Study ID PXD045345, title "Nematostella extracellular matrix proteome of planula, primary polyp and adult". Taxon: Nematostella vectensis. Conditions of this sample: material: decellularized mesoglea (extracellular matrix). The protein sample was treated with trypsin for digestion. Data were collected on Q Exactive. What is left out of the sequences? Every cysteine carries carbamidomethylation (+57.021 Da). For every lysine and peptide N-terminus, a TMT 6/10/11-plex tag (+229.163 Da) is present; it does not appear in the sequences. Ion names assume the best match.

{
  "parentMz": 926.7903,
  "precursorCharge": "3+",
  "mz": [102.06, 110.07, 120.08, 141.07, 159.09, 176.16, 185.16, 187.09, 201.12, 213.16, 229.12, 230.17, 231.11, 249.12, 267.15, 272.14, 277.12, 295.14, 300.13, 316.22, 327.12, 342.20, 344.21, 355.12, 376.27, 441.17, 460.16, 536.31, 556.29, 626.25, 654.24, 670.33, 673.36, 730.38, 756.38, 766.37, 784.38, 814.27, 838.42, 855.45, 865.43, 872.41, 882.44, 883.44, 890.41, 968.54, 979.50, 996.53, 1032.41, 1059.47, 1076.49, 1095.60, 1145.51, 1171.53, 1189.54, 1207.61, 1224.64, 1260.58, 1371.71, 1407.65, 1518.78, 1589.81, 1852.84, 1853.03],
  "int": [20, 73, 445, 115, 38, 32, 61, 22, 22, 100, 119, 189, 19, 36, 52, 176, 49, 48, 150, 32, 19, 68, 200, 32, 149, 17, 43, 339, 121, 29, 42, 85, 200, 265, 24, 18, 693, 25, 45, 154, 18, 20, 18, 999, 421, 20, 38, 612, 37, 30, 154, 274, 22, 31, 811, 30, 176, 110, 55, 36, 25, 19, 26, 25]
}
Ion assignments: y1 +K (376.27); y2 +C (536.31); y3 +H (673.36); y4 +G (730.38); y5 +C (890.41); y6 +W (1076.49); y7 +P(+15.99) (1189.54); y8 +A (1260.58); y9 +F (1407.65); b1 +N (344.21); b3 +PD (556.29); b4 +N (670.33); b5 +N (784.38); b6 +V (883.44); b7 +L (996.53); b8 +V (1095.60); b9 +E (1224.64); b10 +F (1371.71); b11 +F (1518.78); b12 +A (1589.81); y6-NH3 (1059.47); b5-H2O (766.37); b6-H2O (865.43); b7-NH3 (979.50); b9-NH3 (1207.61); a1 (316.22); a5 (756.38); a6 (855.45); a7 (968.54); internal VL-CO (185.16); internal VE-CO (201.12); internal VL (213.16); internal VE (229.12); internal EF-CO (249.12); internal FF-CO (267.15); internal P(+15.99)W-CO (272.14); internal EF (277.12); internal FF (295.14); internal P(+15.99)W (300.13); internal LVE (342.20); internal CGH (355.12); internal PDNN (441.17); internal P(+15.99)WC (460.16); internal P(+15.99)WCGH (654.24); internal P(+15.99)WCGHC (814.27); imm. E (102.06); imm. H (110.07); imm. F (120.08); imm. W (159.09); cleaved tag (230.17)
Likeliest peptide: NPDNNVLVEFFAP(+15.99)WCGHCK
Probability correct: 90%
Modifications: oxidation on P13
Formula: C119[13C]8H186N30[15N]2O34S2
Intensity explained: 95%
Bonds covered: 17 of 18
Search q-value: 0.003
Protein match: protein disulfide-isomerase (NEMVEDRAFT_v1g239368, A7RMG9)
Taxon: Nematostella vectensis
Precursor neutral mass: 2777.349 Da
Residues whose order the peaks leave open: P2-D3